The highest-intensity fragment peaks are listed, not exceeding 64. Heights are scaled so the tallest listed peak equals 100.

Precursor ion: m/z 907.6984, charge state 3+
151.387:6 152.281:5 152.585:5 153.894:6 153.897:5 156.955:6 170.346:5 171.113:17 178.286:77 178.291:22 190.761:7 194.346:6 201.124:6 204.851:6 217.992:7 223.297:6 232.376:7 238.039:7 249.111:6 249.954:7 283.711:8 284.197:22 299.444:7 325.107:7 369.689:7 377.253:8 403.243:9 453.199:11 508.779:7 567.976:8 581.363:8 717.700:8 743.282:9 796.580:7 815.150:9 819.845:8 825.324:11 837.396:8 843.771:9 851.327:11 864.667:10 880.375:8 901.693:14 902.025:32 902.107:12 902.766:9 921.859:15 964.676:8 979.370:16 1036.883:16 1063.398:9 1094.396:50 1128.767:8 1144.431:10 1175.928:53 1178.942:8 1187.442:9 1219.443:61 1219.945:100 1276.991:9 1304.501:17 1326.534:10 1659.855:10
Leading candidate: LGLSYDDDEEEEEDEKQEDM(ox)MR (55%); else LGLSYDDDEEEEEDEKQEDMM(ox)R (45%)
From protein: Der GTPase-activating protein YihI (yihI, Q8X8G9); Taxon: Escherichia coli; Measured neutral mass: 2720.073 Da
Ion assignments, assuming the first: {"y19(2+) 13C": 1219.945, "y19(2+)": 1219.443, "y18(2+)": 1175.928, "y17(2+)": 1094.396, "precursor-NH3(3+)": 902.025, "b3": 284.197, "y21(2+)": 1304.501, "b2": 171.113, "y16(2+)": 1036.883, "y15(2+)": 979.370, "y14(2+)": 921.859, "precursor-H2O(3+)": 901.693, "y3": 453.199, "y6": 825.324, "y10": 1326.534, "y19-CH4SO(2+)": 1187.442}

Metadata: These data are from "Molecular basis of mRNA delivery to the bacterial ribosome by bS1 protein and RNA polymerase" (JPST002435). The sample under study is from Escherichia coli. Conditions of this sample: fraction: peptide SEC fraction 8. The digest was prepared with trypsin. How were the spectra acquired? On Orbitrap Fusion Lumos, using HCD.